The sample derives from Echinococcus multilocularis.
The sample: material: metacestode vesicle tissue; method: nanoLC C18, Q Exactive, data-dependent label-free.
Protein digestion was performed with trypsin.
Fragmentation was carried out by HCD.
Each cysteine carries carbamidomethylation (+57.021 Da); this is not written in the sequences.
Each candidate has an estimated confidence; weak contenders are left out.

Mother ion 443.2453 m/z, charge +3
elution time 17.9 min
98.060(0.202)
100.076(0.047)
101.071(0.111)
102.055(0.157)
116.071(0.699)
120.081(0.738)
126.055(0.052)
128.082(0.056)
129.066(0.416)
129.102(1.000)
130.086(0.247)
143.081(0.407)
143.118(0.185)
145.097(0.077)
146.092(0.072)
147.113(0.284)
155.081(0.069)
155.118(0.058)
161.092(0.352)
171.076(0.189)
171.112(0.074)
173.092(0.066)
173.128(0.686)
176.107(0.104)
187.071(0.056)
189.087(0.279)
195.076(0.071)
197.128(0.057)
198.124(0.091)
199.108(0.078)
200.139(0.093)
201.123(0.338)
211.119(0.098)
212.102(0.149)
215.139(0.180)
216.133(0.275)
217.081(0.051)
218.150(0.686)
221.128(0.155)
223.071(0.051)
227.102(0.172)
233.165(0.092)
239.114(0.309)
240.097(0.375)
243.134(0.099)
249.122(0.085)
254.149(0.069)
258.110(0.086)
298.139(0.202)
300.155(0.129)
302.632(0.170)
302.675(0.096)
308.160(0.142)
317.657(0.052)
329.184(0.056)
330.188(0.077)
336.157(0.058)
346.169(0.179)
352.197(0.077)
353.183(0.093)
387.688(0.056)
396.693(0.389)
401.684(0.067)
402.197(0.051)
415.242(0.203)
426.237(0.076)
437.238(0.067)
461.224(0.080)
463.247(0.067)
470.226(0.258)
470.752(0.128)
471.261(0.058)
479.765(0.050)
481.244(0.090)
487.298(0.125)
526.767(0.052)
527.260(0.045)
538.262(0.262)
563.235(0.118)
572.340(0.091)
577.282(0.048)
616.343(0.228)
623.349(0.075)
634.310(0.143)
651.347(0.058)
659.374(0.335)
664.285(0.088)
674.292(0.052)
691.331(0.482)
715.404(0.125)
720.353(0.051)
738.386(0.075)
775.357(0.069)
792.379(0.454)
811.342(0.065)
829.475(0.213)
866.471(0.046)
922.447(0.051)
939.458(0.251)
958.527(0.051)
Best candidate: QQLEGLSKPEAK
Estimated probability: 99%
Molecular formula: C57H98N16O20
Precursor mass error: -0.2 ppm
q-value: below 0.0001
Protein: Expressed conserved protein (EmuJ_000573000, A0A068Y567)
Species: Echinococcus multilocularis
Marked peaks: 129.102 y1-H2O | 218.150 y2 | 240.097 b2-NH3 | 201.123 y2-NH3 | 659.374 y6 | 239.114 b2-H2O | 147.113 y1 | 538.262 b5-H2O | 130.086 y1-NH3 | 829.475 y8 | 415.242 y8 2+ | 298.139 int(PEA) | 102.055 imm. E | 300.155 int(LEG) | 470.752 y9-H2O 2+ | 101.071 a1 | 200.139 y2-H2O | 353.183 b3-NH3 | 572.340 y5 | 481.244 b4-H2O | 330.188 y6 2+ | 352.197 b3-H2O | 426.237 y4-H2O | 738.386 b7-H2O | 437.238 precursor-H2O 3+ | 651.347 b6-H2O | 329.184 y3-H2O | 958.527 y9 | 479.765 y9 2+ | 866.471 b8-H2O